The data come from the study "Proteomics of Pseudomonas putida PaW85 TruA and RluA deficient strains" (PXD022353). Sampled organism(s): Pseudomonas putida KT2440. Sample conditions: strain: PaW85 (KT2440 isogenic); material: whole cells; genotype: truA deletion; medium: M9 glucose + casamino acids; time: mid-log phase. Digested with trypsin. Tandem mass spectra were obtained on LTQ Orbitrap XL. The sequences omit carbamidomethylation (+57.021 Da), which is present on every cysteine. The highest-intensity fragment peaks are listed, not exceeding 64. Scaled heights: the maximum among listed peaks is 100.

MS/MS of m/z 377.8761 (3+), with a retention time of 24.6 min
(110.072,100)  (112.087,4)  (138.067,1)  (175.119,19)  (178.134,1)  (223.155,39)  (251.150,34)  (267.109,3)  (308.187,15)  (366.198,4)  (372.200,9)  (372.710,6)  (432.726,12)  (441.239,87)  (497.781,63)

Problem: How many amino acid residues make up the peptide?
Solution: 9 residues in total.

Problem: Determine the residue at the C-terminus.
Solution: R, that is, arginine.

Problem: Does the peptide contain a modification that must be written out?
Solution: Modifications to report: none.

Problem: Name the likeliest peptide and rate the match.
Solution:
  HLHEQGVRR (near certain)

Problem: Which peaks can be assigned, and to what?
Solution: 110.07 Imm-H; 112.09 Imm-R-NH3; 175.12 y1; 223.16 a2; 251.15 b2; 267.11 int(HE); 308.19 y5²⁺; 372.20 precursor-NH3³⁺; 372.71 y6²⁺; 432.73 y7-NH3²⁺; 441.24 y7²⁺; 497.78 y8²⁺